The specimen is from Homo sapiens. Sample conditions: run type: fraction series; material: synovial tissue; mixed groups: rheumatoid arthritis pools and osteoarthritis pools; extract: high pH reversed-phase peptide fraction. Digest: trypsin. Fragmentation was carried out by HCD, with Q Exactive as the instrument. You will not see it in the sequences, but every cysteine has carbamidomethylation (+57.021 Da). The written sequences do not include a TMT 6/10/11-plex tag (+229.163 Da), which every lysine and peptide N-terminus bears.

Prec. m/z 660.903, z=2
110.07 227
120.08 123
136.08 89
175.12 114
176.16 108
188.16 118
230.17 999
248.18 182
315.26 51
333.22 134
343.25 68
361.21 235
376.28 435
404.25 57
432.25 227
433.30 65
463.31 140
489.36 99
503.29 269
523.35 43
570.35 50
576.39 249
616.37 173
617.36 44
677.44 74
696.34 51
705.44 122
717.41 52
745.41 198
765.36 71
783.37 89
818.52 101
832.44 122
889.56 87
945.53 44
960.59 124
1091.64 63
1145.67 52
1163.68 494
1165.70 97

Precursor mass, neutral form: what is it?
The calculation (m/z − 1.00728) × 2 returns 1319.791 Da.

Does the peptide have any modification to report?
None.

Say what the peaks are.
230.17 (whole tag) | 333.22 (a1) | 361.21 (b1) | 376.28 (y1) | 404.25 (a2) | 432.25 (b2) | 489.36 (y2) | 503.29 (b3) | 576.39 (y3) | 616.37 (b4) | 705.44 (y4) | 745.41 (b5) | 818.52 (y5) | 832.44 (b6) | 889.56 (y6) | 945.53 (b7) | 960.59 (y7)

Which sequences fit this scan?
#1 MAALESLK, probability 99%

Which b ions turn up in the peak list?
b1, b2, b3, b4, b5, b6 and b7.